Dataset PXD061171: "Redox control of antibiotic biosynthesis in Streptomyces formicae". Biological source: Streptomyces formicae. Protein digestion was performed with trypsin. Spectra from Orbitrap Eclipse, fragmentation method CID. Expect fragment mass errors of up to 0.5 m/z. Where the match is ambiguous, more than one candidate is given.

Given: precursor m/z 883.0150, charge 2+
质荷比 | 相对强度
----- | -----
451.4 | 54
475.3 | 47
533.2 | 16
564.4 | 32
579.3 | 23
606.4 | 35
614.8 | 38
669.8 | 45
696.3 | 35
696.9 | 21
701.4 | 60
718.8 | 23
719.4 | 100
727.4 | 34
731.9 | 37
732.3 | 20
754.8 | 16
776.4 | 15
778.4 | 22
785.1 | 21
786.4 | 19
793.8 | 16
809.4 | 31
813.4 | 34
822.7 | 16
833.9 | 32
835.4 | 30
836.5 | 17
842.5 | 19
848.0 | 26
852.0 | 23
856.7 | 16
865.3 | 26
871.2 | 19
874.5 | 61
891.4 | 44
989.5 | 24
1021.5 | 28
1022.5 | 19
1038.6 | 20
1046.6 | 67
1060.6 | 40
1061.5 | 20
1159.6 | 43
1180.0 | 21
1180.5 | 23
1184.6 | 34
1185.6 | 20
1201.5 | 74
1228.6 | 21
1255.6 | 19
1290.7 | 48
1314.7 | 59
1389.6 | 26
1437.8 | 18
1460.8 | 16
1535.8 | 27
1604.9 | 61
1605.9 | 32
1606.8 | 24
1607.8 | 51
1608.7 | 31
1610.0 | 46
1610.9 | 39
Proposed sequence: (tmtpro)-AVMLGDFYLK(tmtpro)
Certainty: high
Not ruled out: none close
Modified residues: a TMTpro tag on the N-terminus and a TMTpro tag on K10; Molecular formula: C71[13C]14H135N13[15N]4O20S; Calculated monoisotopic mass: 1764.0141 Da; Bond coverage: 9 of 9; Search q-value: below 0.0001; Stretches of unproven order: none
Marked peaks:
451.4,y1
475.3,b2
564.4,y2
606.4,b3
701.4,b4-H2O
719.4,b4
727.4,y3
776.4,b5
891.4,b6
989.5,y5
1038.6,b7
1046.6,y6
1159.6,y7
1201.5,b8
1290.7,y8
1314.7,b9
1389.6,y9